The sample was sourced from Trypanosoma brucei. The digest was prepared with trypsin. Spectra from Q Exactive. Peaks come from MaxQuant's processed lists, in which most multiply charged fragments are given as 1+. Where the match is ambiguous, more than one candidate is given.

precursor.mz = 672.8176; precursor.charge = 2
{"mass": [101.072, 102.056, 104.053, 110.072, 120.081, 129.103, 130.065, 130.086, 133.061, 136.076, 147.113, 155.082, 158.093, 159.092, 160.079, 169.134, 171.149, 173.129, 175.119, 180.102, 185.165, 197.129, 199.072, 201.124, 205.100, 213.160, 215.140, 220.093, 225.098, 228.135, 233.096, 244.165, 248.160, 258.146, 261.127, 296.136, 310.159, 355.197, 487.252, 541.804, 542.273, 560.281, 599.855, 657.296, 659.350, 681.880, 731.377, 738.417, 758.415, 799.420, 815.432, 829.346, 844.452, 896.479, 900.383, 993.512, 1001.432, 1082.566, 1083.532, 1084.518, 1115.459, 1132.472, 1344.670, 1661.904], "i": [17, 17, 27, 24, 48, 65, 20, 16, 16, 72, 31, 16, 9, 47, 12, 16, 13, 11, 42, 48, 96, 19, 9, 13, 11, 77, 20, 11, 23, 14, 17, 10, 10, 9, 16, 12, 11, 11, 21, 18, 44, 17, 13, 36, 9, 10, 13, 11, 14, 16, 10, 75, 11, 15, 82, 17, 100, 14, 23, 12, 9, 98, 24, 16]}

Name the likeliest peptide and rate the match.
1. VLMTAGDDGYFR [99%]

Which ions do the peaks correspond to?
1001.432: y9, 1132.472: y10, 185.165: a2, 900.383: y8, 213.160: b2, 829.346: y7, 136.076: imm Y, 120.081: imm F, 542.273: y4, 175.119: y1, 657.296: y5, 104.053: imm M, 233.096: int MT, 205.100: int MT-CO, 158.093: y1-NH3